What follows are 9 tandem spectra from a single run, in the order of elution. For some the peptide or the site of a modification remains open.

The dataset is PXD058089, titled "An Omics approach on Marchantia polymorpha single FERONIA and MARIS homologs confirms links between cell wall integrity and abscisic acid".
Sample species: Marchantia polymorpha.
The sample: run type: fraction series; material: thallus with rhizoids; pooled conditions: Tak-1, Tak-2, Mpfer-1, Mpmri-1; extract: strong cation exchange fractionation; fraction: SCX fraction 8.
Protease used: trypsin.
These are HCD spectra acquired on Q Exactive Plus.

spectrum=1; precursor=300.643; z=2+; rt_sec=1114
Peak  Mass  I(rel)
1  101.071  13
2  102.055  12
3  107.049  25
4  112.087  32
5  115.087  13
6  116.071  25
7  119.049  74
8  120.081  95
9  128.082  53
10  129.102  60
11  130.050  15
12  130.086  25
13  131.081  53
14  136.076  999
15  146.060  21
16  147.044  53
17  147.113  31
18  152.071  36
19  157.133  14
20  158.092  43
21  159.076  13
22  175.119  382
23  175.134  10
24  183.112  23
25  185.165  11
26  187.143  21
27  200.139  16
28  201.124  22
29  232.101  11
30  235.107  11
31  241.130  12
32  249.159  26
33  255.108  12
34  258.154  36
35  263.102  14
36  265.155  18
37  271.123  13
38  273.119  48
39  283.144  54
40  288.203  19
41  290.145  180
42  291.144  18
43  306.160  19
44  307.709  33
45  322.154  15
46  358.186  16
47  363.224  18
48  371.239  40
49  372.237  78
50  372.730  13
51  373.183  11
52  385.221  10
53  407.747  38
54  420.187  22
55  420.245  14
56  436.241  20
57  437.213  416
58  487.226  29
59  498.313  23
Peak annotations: none made
Top hit: no reliable match

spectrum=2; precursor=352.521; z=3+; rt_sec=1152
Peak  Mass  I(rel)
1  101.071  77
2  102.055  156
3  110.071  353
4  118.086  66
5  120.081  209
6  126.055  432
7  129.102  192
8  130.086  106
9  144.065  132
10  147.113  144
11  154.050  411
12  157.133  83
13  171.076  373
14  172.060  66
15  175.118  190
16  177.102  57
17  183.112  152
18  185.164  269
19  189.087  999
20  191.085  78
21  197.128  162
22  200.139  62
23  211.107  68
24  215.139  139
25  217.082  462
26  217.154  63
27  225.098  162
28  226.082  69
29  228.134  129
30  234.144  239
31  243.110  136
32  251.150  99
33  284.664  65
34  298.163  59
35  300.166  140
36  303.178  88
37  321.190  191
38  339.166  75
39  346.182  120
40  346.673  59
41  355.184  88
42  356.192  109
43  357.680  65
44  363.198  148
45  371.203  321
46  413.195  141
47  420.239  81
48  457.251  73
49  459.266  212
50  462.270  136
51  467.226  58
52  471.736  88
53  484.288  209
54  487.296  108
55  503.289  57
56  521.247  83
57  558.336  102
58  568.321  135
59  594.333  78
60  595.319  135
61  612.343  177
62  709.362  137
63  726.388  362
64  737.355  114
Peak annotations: {"y(1)+ +R": 175.118, "y(3)+ +TS": 363.198, "y(4)+ +V": 462.270, "y(5)++ +H": 300.166, "y(6)++ +D": 357.680, "y(8)++ +VE": 471.736, "y(7)-H2O++": 413.195, "a(2)+": 185.164, "Imm-E": 102.055, "Imm-H": 110.071}
Top hit: LVEDHVTSR
Estimated probability: 90%
Next best: -
Further peaks fit a co-eluting peptide: SELNQLHSK (3+), giving y(1)+ 147.113, b(2)+ 217.082, y(2)+ 234.144, y(3)+ 371.203, y(4)+ 484.288, y(5)+ 612.343, y(6)+ 726.388

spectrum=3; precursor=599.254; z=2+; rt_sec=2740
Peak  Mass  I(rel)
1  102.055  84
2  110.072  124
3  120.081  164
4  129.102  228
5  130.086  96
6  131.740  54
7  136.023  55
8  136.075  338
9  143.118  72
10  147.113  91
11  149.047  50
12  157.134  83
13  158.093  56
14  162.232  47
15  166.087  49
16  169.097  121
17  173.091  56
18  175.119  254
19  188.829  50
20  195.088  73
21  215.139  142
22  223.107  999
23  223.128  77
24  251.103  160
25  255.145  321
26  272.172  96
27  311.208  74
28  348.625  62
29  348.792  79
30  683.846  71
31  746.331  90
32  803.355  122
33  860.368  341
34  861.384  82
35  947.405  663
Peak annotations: {"y(1)+ +R": 175.119, "y(5)+": 746.331, "y(6)+ +G": 803.355, "y(7)+ +G": 860.368, "y(8)+ +S": 947.405, "b(2)+ +SY": 251.103, "y(1)-NH3+": 158.093, "a(2)+": 223.107, "Imm-F": 120.081, "Imm-Y": 136.075}
Top hit: SYSGGFC[Carbamidomethyl]TYR
Estimated probability: 95%
Next best: -

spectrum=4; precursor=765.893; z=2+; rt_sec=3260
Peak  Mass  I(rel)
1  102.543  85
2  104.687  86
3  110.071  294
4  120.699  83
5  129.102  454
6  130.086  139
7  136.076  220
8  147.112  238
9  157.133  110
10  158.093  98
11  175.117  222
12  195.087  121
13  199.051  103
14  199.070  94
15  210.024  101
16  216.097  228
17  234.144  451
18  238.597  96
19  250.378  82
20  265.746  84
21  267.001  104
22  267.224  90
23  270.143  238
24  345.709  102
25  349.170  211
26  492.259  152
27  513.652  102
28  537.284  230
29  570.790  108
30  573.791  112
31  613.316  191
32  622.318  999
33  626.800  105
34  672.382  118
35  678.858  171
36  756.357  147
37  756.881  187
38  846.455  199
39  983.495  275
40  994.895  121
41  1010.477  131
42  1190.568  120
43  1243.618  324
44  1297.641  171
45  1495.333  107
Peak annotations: {"y(1)+ +K": 147.112, "y(2)+ +S": 234.144, "y(3)+ +D": 349.170, "y(6)+ +PLI": 672.382, "y(8)+ +SS": 846.455, "y(9)++ +H": 492.259, "y(10)++ +Y": 573.791, "y(11)+ +P": 1243.618, "y(11)++": 622.318, "y(12)++ +L": 678.858, "b(12)+": 1297.641, "y(1)-H2O+": 129.102, "y(1)-NH3+": 130.086, "y(11)-H2O++": 613.316, "b(3)-H2O+": 270.143, "precursor-H2O++": 756.881, "Imm-H": 110.071, "Imm-Y": 136.076}
Top hit: SSLPYHSSPLIDSK
Estimated probability: 99%
Next best: -

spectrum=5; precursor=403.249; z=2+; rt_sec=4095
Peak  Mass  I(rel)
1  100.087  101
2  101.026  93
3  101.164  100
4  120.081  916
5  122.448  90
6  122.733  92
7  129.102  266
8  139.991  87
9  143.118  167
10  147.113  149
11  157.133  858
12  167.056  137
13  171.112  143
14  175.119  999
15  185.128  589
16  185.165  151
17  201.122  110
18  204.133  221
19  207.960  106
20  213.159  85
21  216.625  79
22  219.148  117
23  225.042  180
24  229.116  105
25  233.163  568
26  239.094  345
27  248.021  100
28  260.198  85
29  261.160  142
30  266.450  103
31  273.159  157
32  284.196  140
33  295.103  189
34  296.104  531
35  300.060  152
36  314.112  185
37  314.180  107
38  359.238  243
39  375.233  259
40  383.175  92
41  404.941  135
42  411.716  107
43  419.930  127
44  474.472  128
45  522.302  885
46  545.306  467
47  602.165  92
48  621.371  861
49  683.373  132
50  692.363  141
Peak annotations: {"y(1)+ +R": 175.119, "y(3)+ +LS": 375.233, "y(4)+ +F": 522.302, "y(5)+ +V": 621.371, "b(2)+ +AL": 185.128, "b(3)+ +V": 284.196, "a(2)+": 157.133, "LV-CO internal": 185.165, "LS internal": 201.122, "LV internal": 213.159, "FL-CO internal": 233.163, "FL internal": 261.160, "Imm-F": 120.081}
Top hit: ALVFLSR
Estimated probability: 50%
Next best: -

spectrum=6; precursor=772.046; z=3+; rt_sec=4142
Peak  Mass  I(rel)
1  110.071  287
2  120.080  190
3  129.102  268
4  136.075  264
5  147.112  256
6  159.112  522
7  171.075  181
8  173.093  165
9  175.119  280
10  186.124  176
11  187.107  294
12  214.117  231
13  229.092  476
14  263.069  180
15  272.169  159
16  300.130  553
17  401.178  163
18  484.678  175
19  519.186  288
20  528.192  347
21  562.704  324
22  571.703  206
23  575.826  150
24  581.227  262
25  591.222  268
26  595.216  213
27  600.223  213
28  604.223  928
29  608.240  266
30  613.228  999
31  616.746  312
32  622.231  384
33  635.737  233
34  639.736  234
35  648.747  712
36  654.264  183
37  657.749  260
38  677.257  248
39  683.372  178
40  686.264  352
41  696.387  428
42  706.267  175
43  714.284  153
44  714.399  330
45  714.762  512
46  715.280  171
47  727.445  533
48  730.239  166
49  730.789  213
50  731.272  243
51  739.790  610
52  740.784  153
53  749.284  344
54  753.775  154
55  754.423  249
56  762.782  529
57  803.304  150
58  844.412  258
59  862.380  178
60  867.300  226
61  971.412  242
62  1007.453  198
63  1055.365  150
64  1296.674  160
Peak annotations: none made
Top hit: unknown

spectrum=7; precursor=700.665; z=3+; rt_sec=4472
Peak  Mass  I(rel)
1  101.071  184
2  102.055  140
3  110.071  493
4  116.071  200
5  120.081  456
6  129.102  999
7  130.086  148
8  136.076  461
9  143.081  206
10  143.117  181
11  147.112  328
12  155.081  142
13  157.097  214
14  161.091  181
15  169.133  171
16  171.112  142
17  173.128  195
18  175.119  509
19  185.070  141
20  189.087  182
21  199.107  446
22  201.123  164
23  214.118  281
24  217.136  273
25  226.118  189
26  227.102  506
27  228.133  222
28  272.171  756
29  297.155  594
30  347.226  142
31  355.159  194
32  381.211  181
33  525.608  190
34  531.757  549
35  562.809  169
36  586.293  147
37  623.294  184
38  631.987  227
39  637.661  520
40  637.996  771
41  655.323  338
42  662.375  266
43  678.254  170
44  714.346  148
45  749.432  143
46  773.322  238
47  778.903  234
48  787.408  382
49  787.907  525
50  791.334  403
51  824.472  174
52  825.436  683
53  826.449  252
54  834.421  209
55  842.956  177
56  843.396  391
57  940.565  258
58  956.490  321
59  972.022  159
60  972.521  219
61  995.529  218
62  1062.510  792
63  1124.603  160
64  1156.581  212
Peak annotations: {"y(1)+ +K": 147.112, "y(3)+ +SL": 347.226, "y(6)+ +SEV": 662.375, "y(7)+ +Y": 825.436, "y(9)+ +GI": 995.529, "y(12)++ +PGC[Carbamidomethyl]": 655.323, "b(5)+": 678.254, "b(6)+ +I": 791.334, "y(1)-H2O+": 129.102, "y(1)-NH3+": 130.086, "b(6)-H2O+": 773.322, "Imm-E": 102.055, "Imm-H": 110.071, "Imm-Y": 136.076}
Top hit: YM[Oxidation]HETIPGC[Carbamidomethyl]GIYSEVSLK
Estimated probability: 90%
Next best: -

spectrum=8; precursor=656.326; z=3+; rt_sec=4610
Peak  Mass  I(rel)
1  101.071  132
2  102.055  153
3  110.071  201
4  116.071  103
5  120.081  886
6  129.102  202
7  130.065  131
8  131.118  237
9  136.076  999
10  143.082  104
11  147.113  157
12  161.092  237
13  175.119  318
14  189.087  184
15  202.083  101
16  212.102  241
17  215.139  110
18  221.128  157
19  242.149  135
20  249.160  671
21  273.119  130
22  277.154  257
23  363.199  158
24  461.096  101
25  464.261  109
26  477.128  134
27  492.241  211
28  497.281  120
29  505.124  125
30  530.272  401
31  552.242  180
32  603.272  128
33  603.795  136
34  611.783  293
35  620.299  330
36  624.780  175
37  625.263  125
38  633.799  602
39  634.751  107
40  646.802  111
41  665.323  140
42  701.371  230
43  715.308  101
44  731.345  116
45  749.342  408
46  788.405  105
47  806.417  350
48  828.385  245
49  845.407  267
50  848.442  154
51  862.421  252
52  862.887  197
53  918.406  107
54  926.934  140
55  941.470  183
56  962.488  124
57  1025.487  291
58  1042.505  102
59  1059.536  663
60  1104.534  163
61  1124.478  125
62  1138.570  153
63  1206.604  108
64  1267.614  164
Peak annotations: none made
Top hit: unassigned

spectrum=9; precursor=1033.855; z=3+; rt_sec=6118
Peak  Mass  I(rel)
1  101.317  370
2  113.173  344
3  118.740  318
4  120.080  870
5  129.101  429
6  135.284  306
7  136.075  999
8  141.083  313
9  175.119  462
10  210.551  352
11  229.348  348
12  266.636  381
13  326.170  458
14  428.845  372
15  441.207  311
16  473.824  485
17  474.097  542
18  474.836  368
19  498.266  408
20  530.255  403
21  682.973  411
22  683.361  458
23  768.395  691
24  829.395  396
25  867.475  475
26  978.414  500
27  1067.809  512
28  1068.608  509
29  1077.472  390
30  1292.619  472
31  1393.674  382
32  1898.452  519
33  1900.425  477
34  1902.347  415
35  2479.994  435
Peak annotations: none made
Top hit: unidentified